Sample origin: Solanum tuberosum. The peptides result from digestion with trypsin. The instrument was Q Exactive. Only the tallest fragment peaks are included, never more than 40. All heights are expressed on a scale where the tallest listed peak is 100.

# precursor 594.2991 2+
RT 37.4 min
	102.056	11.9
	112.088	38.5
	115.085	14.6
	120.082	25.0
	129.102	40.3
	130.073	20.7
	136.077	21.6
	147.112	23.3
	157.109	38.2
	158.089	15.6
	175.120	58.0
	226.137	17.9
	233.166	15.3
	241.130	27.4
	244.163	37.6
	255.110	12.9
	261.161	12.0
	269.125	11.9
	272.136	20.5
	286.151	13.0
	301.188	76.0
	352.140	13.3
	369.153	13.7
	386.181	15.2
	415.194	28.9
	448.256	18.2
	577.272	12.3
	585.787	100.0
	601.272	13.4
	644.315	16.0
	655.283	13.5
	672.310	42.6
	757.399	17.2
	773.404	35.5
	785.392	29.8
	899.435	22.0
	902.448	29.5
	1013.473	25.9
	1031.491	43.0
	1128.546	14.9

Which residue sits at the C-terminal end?
Residue: arginine (R).

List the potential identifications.
REEWALNNR (prob. 99%)

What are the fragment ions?
m/z 102.06: imm E
m/z 112.09: imm R-NH3
m/z 157.11: y_1-H2O
m/z 175.12: y_1
m/z 269.13: b_2-NH3
m/z 272.14: y_2-NH3
m/z 286.15: b_2
m/z 386.18: y_3-NH3
m/z 415.19: b_3
m/z 585.79: precursor-NH3++
m/z 601.27: b_4
m/z 644.32: a_5
m/z 655.28: b_5-NH3
m/z 672.31: b_5
m/z 757.40: a_6
m/z 773.40: y_6
m/z 785.39: b_6
m/z 899.44: b_7
m/z 902.45: y_7
m/z 1013.47: b_8
m/z 1031.49: y_8

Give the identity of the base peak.
At m/z 585.787: precursor-NH3++, corresponding to the whole peptide after loss of ammonia.

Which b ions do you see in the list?
b2, b3, b4, b5, b6, b7 and b8.

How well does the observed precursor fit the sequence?
Referenced to the computed m/z of 594.2994, the error is -0.6 ppm.

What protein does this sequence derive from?
Pyrophosphate--fructose 6-phosphate 1-phosphotransferase subunit beta (PFP-BETA, P21343), residues 532 to 540.